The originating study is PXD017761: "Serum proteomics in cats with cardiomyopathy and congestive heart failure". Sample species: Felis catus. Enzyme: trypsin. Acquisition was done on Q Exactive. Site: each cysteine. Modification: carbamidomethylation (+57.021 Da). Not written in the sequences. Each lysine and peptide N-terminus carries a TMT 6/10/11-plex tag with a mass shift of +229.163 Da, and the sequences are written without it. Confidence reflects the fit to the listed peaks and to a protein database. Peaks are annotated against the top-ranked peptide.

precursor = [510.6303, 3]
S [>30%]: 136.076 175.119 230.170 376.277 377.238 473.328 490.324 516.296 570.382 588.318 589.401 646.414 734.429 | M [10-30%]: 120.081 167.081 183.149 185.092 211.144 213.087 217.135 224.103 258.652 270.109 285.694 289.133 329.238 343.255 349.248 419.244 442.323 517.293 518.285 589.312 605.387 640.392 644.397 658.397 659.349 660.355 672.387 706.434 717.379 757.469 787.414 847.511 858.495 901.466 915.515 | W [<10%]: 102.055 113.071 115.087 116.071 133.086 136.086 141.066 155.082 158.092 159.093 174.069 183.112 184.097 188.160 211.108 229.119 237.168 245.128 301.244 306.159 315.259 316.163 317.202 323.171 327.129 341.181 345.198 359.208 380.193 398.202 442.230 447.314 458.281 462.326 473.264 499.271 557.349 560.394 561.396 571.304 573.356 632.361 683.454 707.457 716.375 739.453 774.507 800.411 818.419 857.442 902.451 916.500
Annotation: {"immonium F": 120.081, "y1-NH3": 158.092, "y1": 175.119, "whole tag": 230.170, "y4^2+": 258.652, "int GPD": 270.109, "y2-NH3": 289.133, "y2": 306.159, "int GPDG": 327.129, "a1": 349.248, "b1": 377.238, "y3": 419.244, "a2": 462.326, "b2": 490.324, "y4-NH3": 499.271, "y4": 516.296, "a3": 561.396, "b4": 646.414, "y6": 672.387, "y7": 787.414, "b6": 858.495, "b7": 915.515}
Candidates, best first:
#1 FLVGPDGVPLMR | 99%
Mods: only the fixed ones
Precursor error: +3.4 ppm
Intensity explained: 35%
Backbone bonds with an ion: 10 of 11
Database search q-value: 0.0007
Organism: Felis catus
Observed mass: 1528.869 Da